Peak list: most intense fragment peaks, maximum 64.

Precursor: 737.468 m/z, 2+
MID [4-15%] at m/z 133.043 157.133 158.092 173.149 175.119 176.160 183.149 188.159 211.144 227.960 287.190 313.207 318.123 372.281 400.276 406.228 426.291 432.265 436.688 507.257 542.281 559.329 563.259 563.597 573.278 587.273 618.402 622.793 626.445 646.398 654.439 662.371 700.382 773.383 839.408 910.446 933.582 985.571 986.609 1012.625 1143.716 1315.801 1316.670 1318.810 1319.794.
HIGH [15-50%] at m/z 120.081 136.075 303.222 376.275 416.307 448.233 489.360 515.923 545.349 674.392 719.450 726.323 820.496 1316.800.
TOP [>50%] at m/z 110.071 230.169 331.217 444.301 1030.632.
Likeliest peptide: (tmt)-TIPITTELK(tmt)
ID confidence: firm
Modified residues: a TMT 6/10/11-plex tag on the N-terminus and a TMT 6/10/11-plex tag on K9 | Theoretical neutral mass: 1472.9220 Da | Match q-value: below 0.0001 | Source protein: LD23292p (Mcr, Q9VLT3) | Observed mass: 1472.921 Da
What each peak is: int. IP-CO (183.15), int. IP (211.14), whole tag (230.17), a1 (303.22), b1 (331.22), y1 (376.28), a2 (416.31), b2-H2O (426.29), b2 (444.30), y2 (489.36), int. PITTE (542.28), y3 (618.40), a4 (626.45), b4 (654.44), y4 (719.45), y5 (820.50), y6 (933.58), b7 (985.57), y7-H2O (1012.63), y7 (1030.63), y8 (1143.72)

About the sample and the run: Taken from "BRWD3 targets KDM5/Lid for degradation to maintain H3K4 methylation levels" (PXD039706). Sample from Drosophila melanogaster. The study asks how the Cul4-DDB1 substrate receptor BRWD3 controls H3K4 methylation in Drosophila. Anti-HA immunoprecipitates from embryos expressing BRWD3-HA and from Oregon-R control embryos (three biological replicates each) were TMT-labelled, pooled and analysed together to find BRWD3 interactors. Conditions of this sample: material: embryos; time: 18-24 h after egg laying; extract: anti-HA immunoprecipitation; mixed conditions: BRWD3-HA IP and Oregon-R control IP, 3 replicates each. Proteins were digested with trypsin. For these measurements the instrument was Orbitrap Fusion and fragmentation was done by HCD.